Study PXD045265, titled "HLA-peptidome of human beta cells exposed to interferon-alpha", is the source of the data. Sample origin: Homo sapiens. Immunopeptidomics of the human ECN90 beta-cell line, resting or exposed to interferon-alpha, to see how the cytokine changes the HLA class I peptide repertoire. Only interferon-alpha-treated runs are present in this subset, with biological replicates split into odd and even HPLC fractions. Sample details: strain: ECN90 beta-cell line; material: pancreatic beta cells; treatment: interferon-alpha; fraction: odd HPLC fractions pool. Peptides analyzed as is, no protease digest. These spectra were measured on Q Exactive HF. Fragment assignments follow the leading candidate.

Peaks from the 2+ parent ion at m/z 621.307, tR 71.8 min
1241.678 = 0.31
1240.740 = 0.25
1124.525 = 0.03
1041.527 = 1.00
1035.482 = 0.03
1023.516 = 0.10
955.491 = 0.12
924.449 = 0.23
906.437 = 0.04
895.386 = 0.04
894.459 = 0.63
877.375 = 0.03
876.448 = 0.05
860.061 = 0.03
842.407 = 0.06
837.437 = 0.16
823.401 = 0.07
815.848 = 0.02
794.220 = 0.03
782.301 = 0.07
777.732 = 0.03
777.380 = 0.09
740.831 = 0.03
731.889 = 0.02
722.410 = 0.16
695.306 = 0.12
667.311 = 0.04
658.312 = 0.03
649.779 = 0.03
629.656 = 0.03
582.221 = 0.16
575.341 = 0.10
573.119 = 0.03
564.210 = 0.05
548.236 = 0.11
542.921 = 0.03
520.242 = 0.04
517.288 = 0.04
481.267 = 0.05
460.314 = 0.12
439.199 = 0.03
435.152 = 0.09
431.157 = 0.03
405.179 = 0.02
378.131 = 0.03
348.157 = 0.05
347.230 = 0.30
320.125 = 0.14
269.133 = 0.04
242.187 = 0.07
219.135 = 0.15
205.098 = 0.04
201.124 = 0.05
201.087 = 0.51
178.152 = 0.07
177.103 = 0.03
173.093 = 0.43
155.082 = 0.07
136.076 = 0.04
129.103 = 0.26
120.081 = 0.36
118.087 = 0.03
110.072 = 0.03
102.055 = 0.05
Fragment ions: 118.087 y1 +V | 219.135 y2 +T | 347.230 y3 +K | 460.314 y4 +I | 575.341 y5 +D | 722.410 y6 +F | 837.437 y7 +D | 894.459 y8 +G | 1041.527 y9 +F | 201.087 b2 +AE | 348.157 b3 +F | 405.179 b4 +G | 782.301 b7 +DFD | 895.386 b8 +I | 1124.525 b10 +KT | 201.124 y2-H2O | 876.448 y8-H2O | 1023.516 y9-H2O | 877.375 b8-H2O | 173.093 a2 | 177.103 int. FG-CO | 205.098 int. FG | 242.187 int. IK | 320.125 int. FGD | 378.131 int. DFD | 435.152 int. GDFD | 102.055 imm E | 120.081 imm F
Interpretation: AEFGDFDIKTV, probability 99%
Explained intensity: 65%
Bonds covered: 9 of 10
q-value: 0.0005
From protein: PHD finger protein 6 (PHF6, Q8IWS0)
Residues: 258-268
Taxon: Homo sapiens
Neutral mass: 1240.599 Da